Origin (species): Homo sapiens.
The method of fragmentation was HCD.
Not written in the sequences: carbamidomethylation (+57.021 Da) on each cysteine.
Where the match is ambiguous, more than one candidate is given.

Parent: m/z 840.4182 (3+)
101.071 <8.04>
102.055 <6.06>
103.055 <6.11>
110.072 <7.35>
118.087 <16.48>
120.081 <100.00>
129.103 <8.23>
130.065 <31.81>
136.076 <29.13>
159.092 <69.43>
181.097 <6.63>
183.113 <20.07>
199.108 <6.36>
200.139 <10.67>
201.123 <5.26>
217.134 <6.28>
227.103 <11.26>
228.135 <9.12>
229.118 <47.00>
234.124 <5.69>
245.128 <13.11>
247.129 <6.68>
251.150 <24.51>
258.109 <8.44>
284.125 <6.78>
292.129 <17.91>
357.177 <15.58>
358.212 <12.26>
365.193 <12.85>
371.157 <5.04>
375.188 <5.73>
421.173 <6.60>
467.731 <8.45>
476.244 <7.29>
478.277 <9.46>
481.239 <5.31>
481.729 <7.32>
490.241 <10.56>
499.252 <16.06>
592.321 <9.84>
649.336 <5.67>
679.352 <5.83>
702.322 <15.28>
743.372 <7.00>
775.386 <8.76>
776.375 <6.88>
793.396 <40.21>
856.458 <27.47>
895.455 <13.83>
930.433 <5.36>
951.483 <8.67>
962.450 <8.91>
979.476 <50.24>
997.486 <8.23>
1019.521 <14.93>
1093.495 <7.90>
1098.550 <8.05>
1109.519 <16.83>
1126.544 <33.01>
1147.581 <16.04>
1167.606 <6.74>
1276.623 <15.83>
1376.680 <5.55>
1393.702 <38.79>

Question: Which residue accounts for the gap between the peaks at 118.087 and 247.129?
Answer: Taking the difference yields 129.042, in agreement with glutamate (E), residue mass 129.043.

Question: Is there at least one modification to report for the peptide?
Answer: No, there is none to report.

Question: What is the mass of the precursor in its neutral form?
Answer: It comes to 2518.233 Da, via (m/z − 1.00728) × 3.

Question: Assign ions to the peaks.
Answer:
118.087	y1
247.129	y2
375.188	y3
895.455	y7
1167.606	y10
1393.702	y12
251.150	b2
365.193	b3
478.277	b4
592.321	b5
679.352	b6
793.396	b7
979.476	b8
490.241	b8²⁺
1126.544	b9
229.118	y2-H2O
357.177	y3-H2O
1376.680	y12-NH3
775.386	b7-H2O
776.375	b7-NH3
962.450	b8-NH3
481.239	b8-H2O²⁺
481.729	b8-NH3²⁺
1109.519	b9-NH3
951.483	a8
1098.550	a9
199.108	internal-PE-CO
200.139	internal-NL-CO
217.134	internal-FP-CO
227.103	internal-PE
228.135	internal-NL
245.128	internal-FP
258.109	internal-QE
284.125	internal-PEG
292.129	internal-YQ
358.212	internal-PFI
371.157	internal-PEGS
421.173	internal-YQE
499.252	internal-PEGSK
649.336	internal-PFIYQ
101.071	Q immonium
102.055	E immonium
110.072	H immonium
120.081	F immonium
136.076	Y immonium
159.092	W immonium

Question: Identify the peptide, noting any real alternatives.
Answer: LHNLNSNWFPEGSKPFIYQEV 99%

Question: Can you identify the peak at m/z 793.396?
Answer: The signal at m/z 793.396 corresponds to b7, namely the first 7 residues (LHNLNSN), charge 1+.

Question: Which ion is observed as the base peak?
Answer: The peak at m/z 120.081 comes from F immonium, that is, the immonium ion of phenylalanine.

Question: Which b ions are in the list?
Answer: b2, b3, b4, b5, b6, b7, b8 and b9.

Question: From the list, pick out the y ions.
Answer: y1, y2, y3, y7, y10 and y12.